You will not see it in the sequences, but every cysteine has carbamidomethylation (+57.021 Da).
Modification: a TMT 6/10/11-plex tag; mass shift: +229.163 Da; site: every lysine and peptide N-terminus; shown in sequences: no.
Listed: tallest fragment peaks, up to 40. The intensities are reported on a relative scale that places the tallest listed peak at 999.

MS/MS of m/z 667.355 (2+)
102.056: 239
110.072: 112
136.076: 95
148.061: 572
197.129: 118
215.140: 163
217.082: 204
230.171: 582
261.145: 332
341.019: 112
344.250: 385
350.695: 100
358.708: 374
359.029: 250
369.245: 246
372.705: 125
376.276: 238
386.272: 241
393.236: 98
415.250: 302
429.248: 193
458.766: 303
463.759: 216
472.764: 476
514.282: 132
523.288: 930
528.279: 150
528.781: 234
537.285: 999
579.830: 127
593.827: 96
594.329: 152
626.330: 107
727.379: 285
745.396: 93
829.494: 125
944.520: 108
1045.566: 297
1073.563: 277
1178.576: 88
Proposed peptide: RPCTLSELE
Match probability: 0.99
Close rivals: n/a
Molecular formula: C53[13C]4H97N14[15N]O19S
Cleavages seen: 6 of 8
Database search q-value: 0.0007
Residues whose order the peaks leave open: P2-T4
Ions assigned:
m/z 102.056: imm. E
m/z 148.061: y1
m/z 197.129: int TL-H2O
m/z 215.140: int TL
m/z 217.082: int SE
m/z 230.171: cleaved tag
m/z 261.145: y2
m/z 372.705: b4²⁺
m/z 386.272: b1
m/z 429.248: b5²⁺
m/z 463.759: b6-H2O²⁺
m/z 472.764: b6²⁺
m/z 528.279: b7-H2O²⁺
m/z 537.285: b7²⁺
m/z 593.827: b8²⁺
m/z 626.330: b3-NH3
m/z 727.379: b4-NH3
m/z 944.520: b6
m/z 1045.566: a7
m/z 1073.563: b7

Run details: Sample origin: Mus musculus. Digested with trypsin. Instrument = Q Exactive; fragmentation = HCD.